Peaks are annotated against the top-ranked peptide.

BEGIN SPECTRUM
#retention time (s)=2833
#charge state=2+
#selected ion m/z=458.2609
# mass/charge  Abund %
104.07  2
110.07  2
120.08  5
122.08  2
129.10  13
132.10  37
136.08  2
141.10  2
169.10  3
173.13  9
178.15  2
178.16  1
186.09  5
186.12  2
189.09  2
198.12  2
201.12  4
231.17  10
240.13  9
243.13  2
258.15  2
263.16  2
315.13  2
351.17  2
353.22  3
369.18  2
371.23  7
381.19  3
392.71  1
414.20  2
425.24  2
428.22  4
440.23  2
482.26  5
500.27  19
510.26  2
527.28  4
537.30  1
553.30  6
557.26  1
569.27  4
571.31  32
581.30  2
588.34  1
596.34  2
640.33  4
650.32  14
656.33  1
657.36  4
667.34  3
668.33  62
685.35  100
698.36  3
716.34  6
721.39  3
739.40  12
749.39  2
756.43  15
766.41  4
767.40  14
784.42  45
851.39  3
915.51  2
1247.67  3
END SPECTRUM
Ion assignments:
685.35: b6+
668.33: b6-NH3+
784.42: b7+
132.10: y1+
571.31: b5+
500.27: b4+
756.43: a7+
767.40: b7-NH3+
231.17: y2+
240.13: b2-H2O+
371.23: b3+
553.30: b5-H2O+
186.09: int. AN
482.26: b4-H2O+
766.41: b7-H2O+
657.36: a6+
428.22: int. LEAN
527.28: y5-H2O+
667.34: b6-H2O+
353.22: b3-H2O+
243.13: int. EL
258.15: b2+
414.20: int. EANV
315.13: int. EAN
392.71: b7++
Top candidate: KELEANVL
Certainty: almost certain
Modifications: none
Formula: C40H70N10O14
Precursor error: -0.1 ppm
Share of listed intensity explained: 75%
Bonds covered: 6 of 7
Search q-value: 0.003
Protein: Structural maintenance of chromosomes protein 4 (SMC4, Q9NTJ3)
Protein's organism: Homo sapiens
Observed mass: 914.507 Da

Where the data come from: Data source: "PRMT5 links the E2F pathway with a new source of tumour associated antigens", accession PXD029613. The analysed material came from Homo sapiens. The sample: strain: HCT116; material: colon cancer cells. Sample preparation did not include digestion with a protease. For these measurements the instrument was Orbitrap Fusion Lumos.